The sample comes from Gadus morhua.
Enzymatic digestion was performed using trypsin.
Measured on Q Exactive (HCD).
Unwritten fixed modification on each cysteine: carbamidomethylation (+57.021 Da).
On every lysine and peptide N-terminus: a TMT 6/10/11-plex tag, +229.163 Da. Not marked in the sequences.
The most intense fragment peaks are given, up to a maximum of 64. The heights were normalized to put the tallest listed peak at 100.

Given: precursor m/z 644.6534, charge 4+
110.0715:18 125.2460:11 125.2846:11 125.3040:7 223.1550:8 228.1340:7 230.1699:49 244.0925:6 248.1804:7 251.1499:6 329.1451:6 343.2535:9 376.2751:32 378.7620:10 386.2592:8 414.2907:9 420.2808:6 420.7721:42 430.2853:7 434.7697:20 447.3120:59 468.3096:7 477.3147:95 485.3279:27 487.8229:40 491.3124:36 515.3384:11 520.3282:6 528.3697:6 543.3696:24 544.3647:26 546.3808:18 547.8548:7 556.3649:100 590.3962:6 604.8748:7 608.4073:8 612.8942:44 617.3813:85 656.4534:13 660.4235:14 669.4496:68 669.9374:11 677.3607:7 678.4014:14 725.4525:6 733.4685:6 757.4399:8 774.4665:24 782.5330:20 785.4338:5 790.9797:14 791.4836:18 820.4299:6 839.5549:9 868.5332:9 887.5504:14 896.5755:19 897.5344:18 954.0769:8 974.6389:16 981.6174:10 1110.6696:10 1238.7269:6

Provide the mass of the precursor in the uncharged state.
2574.584 Da, found by subtracting 1.00728 from the m/z and multiplying the difference by 4.

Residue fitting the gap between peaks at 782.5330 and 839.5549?
The step is 57.0219; glycine (G) has residue mass 57.0215 and matches it.

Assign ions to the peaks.
- 376.2751: y1 +K
- 520.3282: y3 +GS
- 617.3813: y4 +P
- 974.6389: y5 +K
- 487.8229: y5++
- 544.3647: y6++ +I
- 612.8942: y7++ +H
- 733.4685: y9++ +QI
- 790.9797: y10++ +D
- 897.5344: y13++ +GGV
- 954.0769: y14++ +L
- 343.2535: b1 +L
- 414.2907: b2 +A
- 485.3279: b3 +A
- 556.3649: b4 +A
- 669.4496: b5 +I
- 782.5330: b6 +L
- 839.5549: b7 +G
- 896.5755: b8 +G
- 1110.6696: b10 +VD
- 1238.7269: b11 +Q
- 223.1550: y2-H2O++
- 528.3697: a4
- 228.1340: internal LGG
- 244.0925: internal DQ
- 251.1499: internal IH
- 329.1451: internal GGVD
- 608.4073: internal HIK
- 110.0715: immonium H
- 230.1699: cleaved tag
- 791.4836: y10++ iso1

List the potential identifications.
- LAAAILGGVDQIHIKPGSK (prob. 99%)

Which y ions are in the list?
y1, y3, y4, y5, y6, y7, y9, y10, y13 and y14.